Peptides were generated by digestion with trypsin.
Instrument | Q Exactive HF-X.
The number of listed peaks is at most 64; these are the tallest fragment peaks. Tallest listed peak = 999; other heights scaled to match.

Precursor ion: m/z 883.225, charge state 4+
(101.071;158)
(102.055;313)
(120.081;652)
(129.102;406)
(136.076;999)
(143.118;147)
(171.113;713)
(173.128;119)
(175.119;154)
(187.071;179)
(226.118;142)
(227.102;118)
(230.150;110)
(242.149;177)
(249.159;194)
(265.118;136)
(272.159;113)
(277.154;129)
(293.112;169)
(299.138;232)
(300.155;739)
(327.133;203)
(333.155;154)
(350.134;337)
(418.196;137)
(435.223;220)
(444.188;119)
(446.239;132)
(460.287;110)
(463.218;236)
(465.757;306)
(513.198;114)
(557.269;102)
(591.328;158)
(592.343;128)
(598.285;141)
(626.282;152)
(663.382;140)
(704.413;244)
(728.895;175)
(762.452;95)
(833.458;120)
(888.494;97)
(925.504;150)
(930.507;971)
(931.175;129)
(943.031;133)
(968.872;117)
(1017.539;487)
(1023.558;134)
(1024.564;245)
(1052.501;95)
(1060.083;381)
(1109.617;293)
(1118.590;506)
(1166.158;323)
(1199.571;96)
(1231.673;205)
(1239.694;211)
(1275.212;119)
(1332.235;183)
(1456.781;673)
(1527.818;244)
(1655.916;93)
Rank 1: LGEYYLQNAFLVAYTKKAPQLTSPELMALTR
Assignment confidence: near certain
Next best: none close
Modified residues: none; Chemical formula: C163H257N39O46S; Theoretical neutral mass: 3528.8691 Da; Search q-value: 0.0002; Precursor neutral mass: 3528.871 Da; Order not shown by the fragments: L1-G2, T15-K16, P19-Q20, A28-T30
Matched peaks:
(101.071;158) imm Q
(102.055;313) imm E
(120.081;652) imm F
(129.102;406) unknown
(136.076;999) imm Y
(143.118;147) a2
(171.113;713) b2
(173.128;119) unknown
(175.119;154) y1
(187.071;179) internal GE
(226.118;142) internal PQ
(227.102;118) internal PE
(230.150;110) internal TK
(242.149;177) internal LQ
(249.159;194) internal YL-CO
(265.118;136) internal YT
(272.159;113) a3
(277.154;129) internal YL
(293.112;169) internal EY
(299.138;232) internal YY-CO
(300.155;739) b3
(327.133;203) internal YY
(333.155;154) internal NAF
(350.134;337) internal GEY
(418.196;137) unknown
(435.223;220) a4
(444.188;119) unknown
(446.239;132) internal NAFL
(460.287;110) y4
(463.218;236) b4
(465.757;306) y8^2
(513.198;114) internal GEYY
(557.269;102) unknown
(591.328;158) y5
(592.343;128) unknown
(598.285;141) a5
(626.282;152) b5
(663.382;140) unknown
(704.413;244) y6
(728.895;175) y13^2
(762.452;95) unknown
(833.458;120) y7
(888.494;97) y24^3
(925.504;150) unknown
(930.507;971) y8
(931.175;129) y25^3
(943.031;133) y17^2
(968.872;117) y26^3
(1017.539;487) y9
(1023.558;134) unknown
(1024.564;245) y18^2
(1052.501;95) b9
(1060.083;381) y19^2
(1109.617;293) y20^2
(1118.590;506) y10
(1166.158;323) y21^2
(1199.571;96) b10
(1231.673;205) y11
(1239.694;211) y22^2
(1275.212;119) y23^2
(1332.235;183) y24^2
(1456.781;673) y13
(1527.818;244) y14
(1655.916;93) y15